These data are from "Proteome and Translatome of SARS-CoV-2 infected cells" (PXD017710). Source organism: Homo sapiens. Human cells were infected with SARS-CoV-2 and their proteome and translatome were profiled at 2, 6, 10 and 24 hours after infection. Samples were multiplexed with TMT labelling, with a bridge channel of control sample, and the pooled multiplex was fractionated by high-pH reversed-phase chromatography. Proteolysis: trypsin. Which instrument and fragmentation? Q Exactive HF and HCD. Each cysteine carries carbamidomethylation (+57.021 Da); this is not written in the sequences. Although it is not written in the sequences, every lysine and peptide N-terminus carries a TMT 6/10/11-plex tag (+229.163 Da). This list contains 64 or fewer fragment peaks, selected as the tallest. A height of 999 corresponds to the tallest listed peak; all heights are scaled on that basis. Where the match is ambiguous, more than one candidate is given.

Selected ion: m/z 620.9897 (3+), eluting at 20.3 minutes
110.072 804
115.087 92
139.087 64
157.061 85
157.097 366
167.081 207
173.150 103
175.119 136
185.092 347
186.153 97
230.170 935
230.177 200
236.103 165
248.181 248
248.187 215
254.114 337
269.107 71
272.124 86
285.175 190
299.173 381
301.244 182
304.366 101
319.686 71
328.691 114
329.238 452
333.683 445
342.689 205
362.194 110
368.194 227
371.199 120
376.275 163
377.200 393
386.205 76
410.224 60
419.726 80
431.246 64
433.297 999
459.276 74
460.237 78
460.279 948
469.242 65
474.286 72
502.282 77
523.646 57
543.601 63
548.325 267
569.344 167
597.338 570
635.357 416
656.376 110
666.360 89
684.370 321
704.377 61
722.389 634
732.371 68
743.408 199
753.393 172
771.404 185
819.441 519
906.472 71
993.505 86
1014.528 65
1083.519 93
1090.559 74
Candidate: VMHSSPSSPSSDGK
Match probability: 99%
Molecular formula: C72[13C]8H131N19[15N]2O27S; Precursor error: +1.1 ppm; Explained intensity: 79%; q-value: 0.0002; Neutral mass: 1859.947 Da; Stretches of unproven order: none
Matched peaks:
110.072 804 Imm-H
115.087 92 ?
139.087 64 ?
157.061 85 ?
157.097 366 internal SP-CO
167.081 207 internal SP-H2O
173.150 103 ?
175.119 136 ?
185.092 347 internal SP
186.153 97 ?
230.170 935 cleaved tag
230.177 200 ?
236.103 165 ?
248.181 248 ?
248.187 215 ?
254.114 337 internal SSP-H2O
269.107 71 internal MH
272.124 86 internal SSP
285.175 190 ?
299.173 381 b(3)++
301.244 182 a(1)+
304.366 101 ?
319.686 71 ?
328.691 114 ?
329.238 452 b(1)+
333.683 445 b(4)-H2O++
342.689 205 b(4)++
362.194 110 ?
368.194 227 ?
371.199 120 ?
376.275 163 y(1)+
377.200 393 b(5)-H2O++
386.205 76 b(5)++
410.224 60 y(6)++
419.726 80 ?
431.246 64 ?
433.297 999 y(2)+
459.276 74 ?
460.237 78 ?
460.279 948 b(2)+
469.242 65 b(7)-H2O++
474.286 72 ?
502.282 77 ?
523.646 57 ?
543.601 63 ?
548.325 267 y(3)+
569.344 167 a(3)+
597.338 570 b(3)+
635.357 416 y(4)+
656.376 110 a(4)+
666.360 89 b(4)-H2O+
684.370 321 b(4)+
704.377 61 y(5)-H2O+
722.389 634 y(5)+
732.371 68 ?
743.408 199 a(5)+
753.393 172 b(5)-H2O+
771.404 185 b(5)+
819.441 519 y(6)+
906.472 71 y(7)+
993.505 86 y(8)+
1014.528 65 ?
1083.519 93 ?
1090.559 74 y(9)+